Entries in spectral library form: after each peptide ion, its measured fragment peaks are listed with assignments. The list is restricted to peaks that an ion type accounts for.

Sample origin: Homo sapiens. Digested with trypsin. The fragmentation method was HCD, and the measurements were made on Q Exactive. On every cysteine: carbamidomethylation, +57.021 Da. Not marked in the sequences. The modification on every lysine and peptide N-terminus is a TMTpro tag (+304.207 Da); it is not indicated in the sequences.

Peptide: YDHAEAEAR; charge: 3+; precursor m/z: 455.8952
mz[102.055] = 39 imm(E)
mz[110.072] = 1000 imm(H)
mz[112.087] = 36 imm(R-NH3)
mz[136.076] = 69 imm(Y)
mz[158.092] = 79 y1-NH3
mz[173.092] = 40 internal AE-CO
mz[175.119] = 174 y1
mz[181.108] = 18 internal HA-CO
mz[183.076] = 25 internal AE-H2O
mz[201.087] = 96 internal AE
mz[209.103] = 28 internal HA
mz[225.098] = 25 internal DH-CO
mz[229.130] = 77 y2-NH3
mz[246.156] = 235 y2
mz[253.093] = 35 internal DH
mz[272.124] = 41 internal AEA
mz[305.214] = 41 cleaved tag
mz[312.117] = 15 internal EAE-H2O
mz[330.129] = 18 internal EAE
mz[351.678] = 59 b3-H2O^2
mz[357.188] = 10 y3-H2O
mz[358.173] = 14 y3-NH3
mz[360.685] = 108 b3^2
mz[375.198] = 23 y3
mz[392.191] = 16 y7^2
mz[396.204] = 28 b4^2
mz[401.167] = 12 internal AEAE
mz[429.211] = 15 y4-NH3
mz[440.283] = 30 a1
mz[446.236] = 130 y4
mz[460.725] = 25 b5^2
mz[468.278] = 66 b1
mz[557.267] = 41 y5-H2O
mz[575.278] = 167 y5
mz[583.305] = 494 b2
mz[646.315] = 245 y6
mz[702.347] = 26 b3-H2O
mz[720.366] = 13 b3
mz[783.374] = 43 y7
mz[898.401] = 31 y8
Probability correct: 0.99

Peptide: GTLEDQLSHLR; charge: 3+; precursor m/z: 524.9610
mz[101.071] = 217 imm(Q)
mz[102.055] = 529 imm(E)
mz[110.072] = 294 imm(H)
mz[112.087] = 36 imm(R-NH3)
mz[158.093] = 65 y1-NH3
mz[175.119] = 444 y1
mz[187.144] = 35 internal TL-CO
mz[197.103] = 37 internal SH-CO
mz[197.129] = 90 internal TL-H2O
mz[207.087] = 30 internal SH-H2O
mz[213.135] = 102 y3^2
mz[215.139] = 50 internal TL
mz[223.155] = 52 internal HL-CO
mz[225.098] = 276 internal SH
mz[225.123] = 36 internal LE-H2O
mz[243.134] = 51 internal LE
mz[244.093] = 137 internal DQ
mz[251.151] = 59 internal HL
mz[256.651] = 64 y4^2
mz[271.176] = 61 y2-NH3
mz[288.203] = 193 y2
mz[305.214] = 97 cleaved tag
mz[320.171] = 61 internal LSH-H2O
mz[338.183] = 154 internal LSH
mz[362.236] = 277 b1
mz[368.217] = 46 y6-H2O^2
mz[368.708] = 62 y6-NH3^2
mz[408.236] = 96 y3-NH3
mz[425.262] = 235 y3
mz[435.289] = 232 a2
mz[445.274] = 206 b2-H2O
mz[463.284] = 1000 b2
mz[495.267] = 97 y4-NH3
mz[512.295] = 755 y4
mz[548.373] = 208 a3
mz[558.359] = 60 b3-H2O
mz[576.369] = 608 b3
mz[607.365] = 38 y5-H2O
mz[625.379] = 424 y5
mz[677.416] = 36 a4
mz[705.411] = 262 b4
mz[735.427] = 32 y6-H2O
mz[736.410] = 297 y6-NH3
mz[753.438] = 186 y6
mz[820.437] = 280 b5
mz[851.438] = 40 y7-NH3
mz[868.464] = 204 y7
mz[948.496] = 89 b6
mz[979.492] = 47 y8-H2O
mz[980.481] = 35 y8-NH3
mz[997.505] = 75 y8
Probability correct: 0.99

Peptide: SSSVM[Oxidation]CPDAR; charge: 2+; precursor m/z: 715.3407
mz[112.087] = 32 imm(R-NH3)
mz[158.092] = 44 y1-NH3
mz[175.119] = 171 y1
mz[229.130] = 55 y2-NH3
mz[246.156] = 1000 y2
mz[284.124] = 28 internal PDA
mz[305.214] = 86 cleaved tag
mz[344.156] = 18 y3-NH3
mz[364.252] = 25 a1
mz[373.118] = 24 internal CPD
mz[392.247] = 49 b1
mz[441.210] = 69 y4-NH3
mz[458.235] = 77 y4
mz[479.279] = 29 b2
mz[538.315] = 29 a3
mz[548.298] = 19 b3-H2O
mz[566.310] = 84 b3
mz[601.240] = 76 y5-NH3
mz[618.268] = 47 y5
mz[637.383] = 132 a4
mz[665.379] = 92 b4
mz[683.341] = 376 prec-CH4SO^2
mz[701.305] = 30 y6-CH4SO
mz[748.415] = 53 b5-CH4SO
mz[800.371] = 16 y7-CH4SO
mz[812.415] = 16 b5
mz[887.406] = 17 y8-CH4SO
mz[908.446] = 42 b6-CH4SO
mz[974.438] = 37 y9-CH4SO
mz[1120.524] = 84 b8-CH4SO
Probability correct: 0.99

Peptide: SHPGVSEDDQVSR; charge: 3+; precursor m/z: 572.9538
mz[101.071] = 33 imm(Q)
mz[102.055] = 52 imm(E)
mz[110.072] = 613 imm(H)
mz[112.087] = 64 imm(R-NH3)
mz[155.082] = 744 internal PG
mz[157.097] = 29 internal GV
mz[158.092] = 65 y1-NH3
mz[175.119] = 291 y1
mz[187.108] = 33 internal VS
mz[189.087] = 37 internal SE-CO
mz[217.082] = 47 internal SE
mz[231.061] = 26 internal DD
mz[235.119] = 26 internal HP
mz[244.093] = 55 internal DQ
mz[244.129] = 39 internal GVS
mz[245.125] = 79 y2-NH3
mz[254.150] = 113 internal PGV
mz[256.152] = 30 b2-H2O^2
mz[262.151] = 105 y2
mz[265.156] = 186 b2^2
mz[292.140] = 29 internal HPG
mz[305.214] = 149 cleaved tag
mz[313.681] = 58 b3^2
mz[332.109] = 25 internal SED
mz[341.182] = 52 internal PGVS
mz[342.194] = 398 b4^2
mz[344.193] = 32 y3-NH3
mz[359.119] = 53 internal DDQ
mz[361.219] = 74 y3
mz[364.251] = 108 a1
mz[391.728] = 26 b5^2
mz[392.247] = 825 b1
mz[426.238] = 28 b6-H2O^2
mz[447.135] = 59 internal SEDD
mz[471.268] = 66 y4-H2O
mz[472.250] = 51 y4-NH3
mz[489.278] = 518 y4
mz[501.311] = 500 a2
mz[511.295] = 212 b2-H2O
mz[529.306] = 1000 b2
mz[587.279] = 32 y5-NH3
mz[594.778] = 42 y11^2
mz[604.305] = 363 y5
mz[614.793] = 34 b9^2
mz[683.379] = 26 b4
mz[719.332] = 258 y6
mz[830.365] = 59 y7-H2O
mz[848.373] = 175 y7
mz[917.397] = 64 y8-H2O
mz[918.381] = 39 y8-NH3
mz[935.407] = 694 y8
mz[1034.475] = 164 y9
mz[1073.480] = 39 y10-H2O
mz[1091.496] = 449 y10
mz[1188.551] = 240 y11
Probability correct: 0.99

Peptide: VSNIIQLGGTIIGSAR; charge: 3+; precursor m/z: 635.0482
mz[101.071] = 132 imm(Q)
mz[112.087] = 19 imm(R-NH3)
mz[141.066] = 16 internal GT-H2O
mz[143.118] = 27 internal LG-CO
mz[158.092] = 34 y1-NH3
mz[159.076] = 22 internal GT
mz[171.113] = 27 internal LG
mz[175.119] = 130 y1
mz[198.087] = 52 internal GGT-H2O
mz[214.155] = 43 internal IQ-CO
mz[216.098] = 49 internal GGT
mz[229.129] = 32 y2-NH3
mz[242.150] = 108 internal IQ
mz[246.156] = 23 y2
mz[299.171] = 18 internal QLG
mz[305.214] = 54 cleaved tag
mz[329.182] = 60 internal LGGT
mz[333.188] = 25 y3
mz[373.183] = 45 y4-NH3
mz[376.288] = 47 a1
mz[390.210] = 116 y4
mz[404.283] = 168 b1
mz[473.305] = 39 b2-H2O
mz[486.268] = 38 y5-NH3
mz[491.315] = 78 b2
mz[503.294] = 156 y5
mz[577.363] = 61 a3
mz[587.348] = 69 b3-H2O
mz[605.358] = 1000 b3
mz[616.378] = 83 y6
mz[690.447] = 195 a4
mz[718.442] = 795 b4
mz[774.447] = 157 y8
mz[803.531] = 16 a5
mz[813.457] = 56 y9-H2O
mz[814.446] = 23 y9-NH3
mz[831.468] = 498 y9
mz[831.530] = 135 b5
mz[926.544] = 28 y10-H2O
mz[944.553] = 217 y10
mz[959.587] = 57 b6
mz[1054.602] = 41 y11-H2O
mz[1055.586] = 75 y11-NH3
mz[1072.611] = 198 y11
mz[1185.696] = 17 y12
Probability correct: 0.99

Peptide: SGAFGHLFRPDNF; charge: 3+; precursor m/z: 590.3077
mz[110.071] = 1000 imm(H)
mz[112.087] = 26 imm(R-NH3)
mz[120.081] = 535 imm(F)
mz[166.086] = 43 y1
mz[167.093] = 89 internal GH-CO
mz[195.087] = 72 internal GH
mz[213.087] = 37 internal PD
mz[223.155] = 55 internal HL-CO
mz[233.165] = 18 internal LF-CO
mz[251.150] = 46 internal HL
mz[261.159] = 20 internal LF
mz[263.102] = 15 y2-NH3
mz[280.129] = 14 y2
mz[304.176] = 33 internal FR
mz[305.214] = 39 cleaved tag
mz[308.171] = 34 internal GHL
mz[327.129] = 36 internal PDN
mz[342.155] = 21 internal FGH
mz[392.246] = 47 b1
mz[417.261] = 41 internal LFR
mz[431.230] = 70 b6^2
mz[449.267] = 142 b2
mz[455.239] = 16 internal FGHL
mz[475.182] = 13 y4-NH3
mz[487.772] = 14 b7^2
mz[492.209] = 72 y4
mz[492.309] = 141 a3
mz[516.256] = 72 internal FRPD
mz[520.305] = 354 b3
mz[523.264] = 17 y8^2
mz[630.296] = 15 y5-H2O
mz[631.282] = 56 y5-NH3
mz[639.378] = 70 a4
mz[648.309] = 96 y5
mz[667.373] = 150 b4
mz[724.394] = 342 b5
mz[795.377] = 184 y6
mz[908.461] = 221 y7
mz[1045.520] = 40 y8
mz[1085.517] = 13 y9-NH3
mz[1102.541] = 65 y9
mz[1249.608] = 24 y10
Probability correct: 0.99